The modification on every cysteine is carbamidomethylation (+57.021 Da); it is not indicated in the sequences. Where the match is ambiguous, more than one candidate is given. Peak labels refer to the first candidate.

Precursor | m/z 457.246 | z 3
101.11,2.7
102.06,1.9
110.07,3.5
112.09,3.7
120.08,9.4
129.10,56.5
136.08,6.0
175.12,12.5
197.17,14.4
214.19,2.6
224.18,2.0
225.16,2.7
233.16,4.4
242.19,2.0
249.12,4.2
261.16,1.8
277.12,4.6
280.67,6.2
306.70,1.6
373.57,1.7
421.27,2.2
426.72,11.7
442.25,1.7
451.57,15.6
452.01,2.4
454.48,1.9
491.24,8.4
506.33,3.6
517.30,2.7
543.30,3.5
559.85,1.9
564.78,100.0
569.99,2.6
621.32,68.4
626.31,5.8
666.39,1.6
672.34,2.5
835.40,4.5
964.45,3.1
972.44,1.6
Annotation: {"y1": 175.12, "y4 2+": 280.67, "y6 2+": 426.72, "y7 2+": 491.24, "y8 2+": 564.78, "y9 2+": 621.32, "b2": 242.19, "y3-NH3": 442.25, "y4-NH3": 543.30, "y5-NH3": 672.34, "y6-NH3": 835.40, "y7-NH3": 964.45, "b2-H2O": 224.18, "b2-NH3": 225.16, "a1": 101.11, "a2": 214.19, "precursor-NH3 3+": 451.57, "int(IF-CO)": 233.16, "int(FE-CO)": 249.12, "int(IF)": 261.16, "int(FE)": 277.12, "immonium E": 102.06, "immonium R-NH3": 112.09, "immonium F": 120.08, "immonium Y": 136.08}
Peptide: KIFEYETQRR - 0.99
Share of listed intensity explained: 73%
Backbone bonds with an ion: 6 of 9
Protein match: Emerin (EMD, P50402)
Protein positions: 37-46
Species: Homo sapiens
Precursor neutral mass: 1368.716 Da
Residues whose order the peaks leave open: Y5-E6, T7-R9

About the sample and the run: The specimen is from Homo sapiens. The sample: strain: K562; material: nuclear fraction; extract: total protein; method: nanoLC-MS/MS Q Exactive Plus, data-dependent; fraction: unfractionated. Digestion of the proteins employed trypsin. For these spectra the fragmentation method was HCD.